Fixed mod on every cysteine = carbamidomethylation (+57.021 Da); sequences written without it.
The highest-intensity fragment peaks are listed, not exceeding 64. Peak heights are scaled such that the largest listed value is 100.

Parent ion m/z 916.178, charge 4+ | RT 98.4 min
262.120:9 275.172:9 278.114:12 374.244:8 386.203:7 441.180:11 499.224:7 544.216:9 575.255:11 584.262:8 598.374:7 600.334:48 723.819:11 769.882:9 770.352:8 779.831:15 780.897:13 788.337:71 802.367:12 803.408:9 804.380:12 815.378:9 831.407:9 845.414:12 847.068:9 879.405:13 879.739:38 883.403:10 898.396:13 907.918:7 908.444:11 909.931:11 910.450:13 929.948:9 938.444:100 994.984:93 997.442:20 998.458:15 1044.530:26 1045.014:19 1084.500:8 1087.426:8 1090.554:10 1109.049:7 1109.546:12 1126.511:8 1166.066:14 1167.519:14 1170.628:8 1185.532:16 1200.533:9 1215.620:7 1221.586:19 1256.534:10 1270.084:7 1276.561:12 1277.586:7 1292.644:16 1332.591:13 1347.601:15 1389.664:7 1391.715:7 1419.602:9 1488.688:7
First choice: NGFSHPELNSTFNEVIGEESSSEAEKEIPVEQK
Confidence: highly likely
Alternatives: none found
PTMs: none
Molecular formula: C157H241N41O60
Cleavages seen: 11 of 32
Observed mass: 3660.683 Da
Stretches of unproven order: N1-F12, S20-E23, A24-I28, P29-E31, Q32-K33
Peaks accounted for: [(938.444, "y17^2+"), (994.984, "y18^2+"), (600.334, "y5"), (1044.530, "y19^2+"), (1166.066, "y21^2+"), (1167.519, "b11-NH3"), (780.897, "y14^2+"), (1109.546, "y20^2+ M+1"), (845.414, "y15^2+"), (909.931, "y16^2+"), (275.172, "y2"), (929.948, "y17-NH3^2+"), (584.262, "b11-NH3^2+"), (1170.628, "y10"), (386.203, "y3-H2O"), (1109.049, "y20^2+")]

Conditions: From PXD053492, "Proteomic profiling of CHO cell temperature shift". Sample species: Cricetulus griseus. Enzyme: trypsin. Note that the data were acquired on Orbitrap Eclipse with HCD fragmentation.